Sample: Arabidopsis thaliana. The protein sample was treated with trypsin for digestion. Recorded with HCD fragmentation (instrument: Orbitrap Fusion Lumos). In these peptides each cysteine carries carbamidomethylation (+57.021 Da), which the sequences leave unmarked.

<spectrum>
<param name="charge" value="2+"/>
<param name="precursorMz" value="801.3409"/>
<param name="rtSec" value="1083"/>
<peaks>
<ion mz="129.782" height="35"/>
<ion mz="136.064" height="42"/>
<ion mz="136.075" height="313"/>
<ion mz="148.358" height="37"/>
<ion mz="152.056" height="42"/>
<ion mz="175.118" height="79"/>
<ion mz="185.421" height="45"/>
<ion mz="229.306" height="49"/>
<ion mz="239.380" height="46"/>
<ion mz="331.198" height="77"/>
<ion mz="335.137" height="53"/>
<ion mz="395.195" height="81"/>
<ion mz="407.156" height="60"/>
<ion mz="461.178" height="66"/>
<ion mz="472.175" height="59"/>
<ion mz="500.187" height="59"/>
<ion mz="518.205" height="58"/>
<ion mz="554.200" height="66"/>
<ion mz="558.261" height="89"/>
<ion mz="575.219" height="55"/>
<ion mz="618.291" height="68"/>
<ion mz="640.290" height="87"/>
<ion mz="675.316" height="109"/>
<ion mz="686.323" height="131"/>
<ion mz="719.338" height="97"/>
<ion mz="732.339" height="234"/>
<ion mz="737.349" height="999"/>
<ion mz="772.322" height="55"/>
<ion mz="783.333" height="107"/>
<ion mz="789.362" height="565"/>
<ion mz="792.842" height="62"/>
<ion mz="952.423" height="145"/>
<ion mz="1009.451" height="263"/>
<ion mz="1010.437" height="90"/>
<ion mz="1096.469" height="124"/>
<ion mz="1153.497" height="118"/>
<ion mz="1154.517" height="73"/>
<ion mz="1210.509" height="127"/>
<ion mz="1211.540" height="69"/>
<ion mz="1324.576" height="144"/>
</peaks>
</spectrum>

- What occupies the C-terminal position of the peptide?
  Arginine, symbol R.

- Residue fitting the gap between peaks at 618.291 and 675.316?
  A difference of 57.025 is observed; it matches glycine (G), residue mass 57.021.

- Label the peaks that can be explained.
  [(175.118, "y1 +R"), (618.291, "y8"), (675.316, "y9 +G"), (732.339, "y10 +G"), (789.362, "y11 +G"), (952.423, "y12 +Y"), (1009.451, "y13 +G"), (1096.469, "y14 +S"), (1153.497, "y15 +G"), (1210.509, "y16 +G"), (1324.576, "y18 +GG"), (335.137, "b4"), (772.322, "y11-NH3"), (575.219, "b8-H2O"), (136.075, "immonium Y")]

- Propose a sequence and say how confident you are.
  GGYGGGGSGYGGGGGGGGSAR
Estimated probability: 90%
Alternatives: none

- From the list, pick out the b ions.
  b4.

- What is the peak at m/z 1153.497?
  The ion at m/z 1153.497 is y15, corresponding to the last 15 residues (GSGYGGGGGGGGSAR), charge 1+.

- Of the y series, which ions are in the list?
  y1, y8, y9, y10, y11, y12, y13, y14, y15, y16 and y18.